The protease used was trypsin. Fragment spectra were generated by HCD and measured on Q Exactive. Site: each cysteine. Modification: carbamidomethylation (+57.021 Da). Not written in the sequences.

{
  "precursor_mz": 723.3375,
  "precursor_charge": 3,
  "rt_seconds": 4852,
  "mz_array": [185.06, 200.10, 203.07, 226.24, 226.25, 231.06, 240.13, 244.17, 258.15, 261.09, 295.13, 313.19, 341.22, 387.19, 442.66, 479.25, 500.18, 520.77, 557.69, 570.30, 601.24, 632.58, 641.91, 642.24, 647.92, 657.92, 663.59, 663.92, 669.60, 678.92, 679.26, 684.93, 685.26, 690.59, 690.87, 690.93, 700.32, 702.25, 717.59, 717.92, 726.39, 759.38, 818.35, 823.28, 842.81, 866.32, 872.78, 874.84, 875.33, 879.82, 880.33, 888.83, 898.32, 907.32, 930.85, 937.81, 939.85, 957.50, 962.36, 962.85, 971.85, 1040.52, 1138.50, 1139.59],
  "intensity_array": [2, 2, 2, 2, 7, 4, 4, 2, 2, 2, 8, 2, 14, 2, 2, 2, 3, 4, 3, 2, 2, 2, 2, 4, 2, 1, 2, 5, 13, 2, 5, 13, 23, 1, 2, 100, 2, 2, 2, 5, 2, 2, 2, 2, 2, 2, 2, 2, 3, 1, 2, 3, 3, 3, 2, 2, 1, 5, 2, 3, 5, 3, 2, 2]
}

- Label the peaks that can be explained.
  244.17,y_2 +PK
341.22,y_3 +P
759.38,y_7
957.50,y_9 +PT
479.25,y_9 2+
1138.50,y_10 +T[Phospho]
231.06,b_2 +DD
818.35,b_8
1040.52,y_10-H3PO4
520.77,y_10-H3PO4 2+
1139.59,y_11-H3PO4
570.30,y_11-H3PO4 2+
690.87,y_13-H3PO4 2+
726.39,y_14-H3PO4 2+
601.24,b_6-H2O
203.07,a_2

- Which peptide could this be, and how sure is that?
  DDSSTLAQIVT[Phospho]PTTTTDPPK, very strong, 99%

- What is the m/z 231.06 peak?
  What appears at m/z 231.06 is b_2, namely the first 2 residues (DD), charge 1+.

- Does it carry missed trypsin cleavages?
  Zero missed sites.

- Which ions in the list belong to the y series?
  y2, y3, y7, y9 and y10.

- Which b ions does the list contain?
  b2 and b8.